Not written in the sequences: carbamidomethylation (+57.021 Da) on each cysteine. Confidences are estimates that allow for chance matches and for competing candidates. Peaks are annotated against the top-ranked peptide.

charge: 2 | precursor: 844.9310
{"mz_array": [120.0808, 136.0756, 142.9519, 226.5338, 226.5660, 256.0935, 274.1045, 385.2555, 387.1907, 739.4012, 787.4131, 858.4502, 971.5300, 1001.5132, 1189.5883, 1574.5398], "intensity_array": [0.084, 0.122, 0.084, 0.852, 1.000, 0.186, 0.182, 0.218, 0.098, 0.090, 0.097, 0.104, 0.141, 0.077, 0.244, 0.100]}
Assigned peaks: 385.26 y3 +PLR; 858.45 y8; 971.53 y9 +L; 787.41 y15++; 274.10 b3 +DSA; 387.19 b4 +L; 1189.59 b12; 256.09 b3-H2O
Peptide candidates:
* DSALISMLATGEDPLR (prob. 0.90)
Modified residues: none | Formula: C71H121N19O26S | Error: +1.4 ppm | Intensity explained: 34% | Bonds covered: 7 of 15 | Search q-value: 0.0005

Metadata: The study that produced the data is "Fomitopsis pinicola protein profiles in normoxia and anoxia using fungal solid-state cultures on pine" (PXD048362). The sample derives from Fomitopsis pinicola. The digest was prepared with trypsin. The instrument was Orbitrap Exploris 480.